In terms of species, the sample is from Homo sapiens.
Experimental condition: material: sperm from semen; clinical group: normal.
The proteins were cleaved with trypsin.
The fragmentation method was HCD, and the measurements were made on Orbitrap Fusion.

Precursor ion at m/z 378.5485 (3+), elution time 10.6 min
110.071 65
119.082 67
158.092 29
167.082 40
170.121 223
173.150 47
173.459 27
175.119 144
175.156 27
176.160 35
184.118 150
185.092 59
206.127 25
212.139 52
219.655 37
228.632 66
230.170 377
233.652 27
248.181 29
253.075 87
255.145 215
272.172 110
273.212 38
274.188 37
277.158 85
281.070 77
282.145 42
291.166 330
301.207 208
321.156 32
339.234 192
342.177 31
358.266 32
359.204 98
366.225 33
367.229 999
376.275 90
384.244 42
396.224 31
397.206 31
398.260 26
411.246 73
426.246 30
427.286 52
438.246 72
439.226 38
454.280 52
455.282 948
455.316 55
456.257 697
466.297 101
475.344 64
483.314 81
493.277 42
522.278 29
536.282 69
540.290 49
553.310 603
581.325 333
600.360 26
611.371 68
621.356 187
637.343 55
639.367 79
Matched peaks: y1 +R = 175.119, y2 +P = 272.172, y3 +S = 359.204, y4 +P = 456.257, y4(2+) = 228.632, y5 +P = 553.310, y5(2+) = 277.158, b1 +[+229.1629]-H = 367.229, b1(2+) = 184.118, b2 +V = 466.297, b2(2+) = 233.652, b3 +D = 581.325, b3(2+) = 291.166, y1-NH3 = 158.092, y2-NH3 = 255.145, y3-NH3 = 342.177, y4-H2O = 438.246, y4-NH3 = 439.226, y5-NH3 = 536.282, a1 = 339.234, PS-H2O internal = 167.082, PS internal = 185.092, PPS internal = 282.145, imm H = 110.071, whole tag = 230.170
Peptide call: [+229.1629]-HVDPPSPR
Probability correct: 99%
PTMs: a TMT 6/10/11-plex tag on the N-terminus | Cleavages seen: 7 of 7 | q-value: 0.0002 | Organism: Homo sapiens